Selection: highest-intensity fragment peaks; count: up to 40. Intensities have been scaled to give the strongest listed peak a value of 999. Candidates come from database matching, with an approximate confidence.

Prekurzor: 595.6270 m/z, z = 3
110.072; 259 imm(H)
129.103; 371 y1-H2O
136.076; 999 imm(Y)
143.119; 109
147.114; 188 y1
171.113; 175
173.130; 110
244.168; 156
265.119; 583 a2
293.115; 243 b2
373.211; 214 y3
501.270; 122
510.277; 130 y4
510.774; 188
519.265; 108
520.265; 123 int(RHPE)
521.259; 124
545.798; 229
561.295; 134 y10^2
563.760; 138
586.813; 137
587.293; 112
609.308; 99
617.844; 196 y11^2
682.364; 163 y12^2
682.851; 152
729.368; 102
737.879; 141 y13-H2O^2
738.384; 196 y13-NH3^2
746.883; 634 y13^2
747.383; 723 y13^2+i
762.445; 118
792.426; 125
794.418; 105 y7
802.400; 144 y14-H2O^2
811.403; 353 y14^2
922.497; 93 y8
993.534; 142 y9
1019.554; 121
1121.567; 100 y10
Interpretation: YEEELQAQAGRHPEK
Estimated probability: 99%
Mods: none
Chemical formula: C76H117N23O27
Precursor error: +5.7 ppm
Bonds covered: 11 of 14
From protein: Glycogen synthase (glgA, A0A8S0X0U8)
Residues: 335-349
Protein's organism: Acididesulfobacillus acetoxydans
Precursor neutral mass: 1783.859 Da

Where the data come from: Species sampled: Acididesulfobacillus acetoxydans. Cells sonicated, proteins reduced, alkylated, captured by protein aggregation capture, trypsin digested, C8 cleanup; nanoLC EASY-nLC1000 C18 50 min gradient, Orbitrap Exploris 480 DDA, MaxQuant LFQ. Experimental condition: strain: DSM 29876; material: cells; medium: anoxic basal medium with glycerol and yeast extract; time: mid-exponential phase; treatment: nitrate as electron acceptor (20 mM nitrate). The proteins underwent trypsin digestion. Acquired on Orbitrap Exploris 480 with HCD.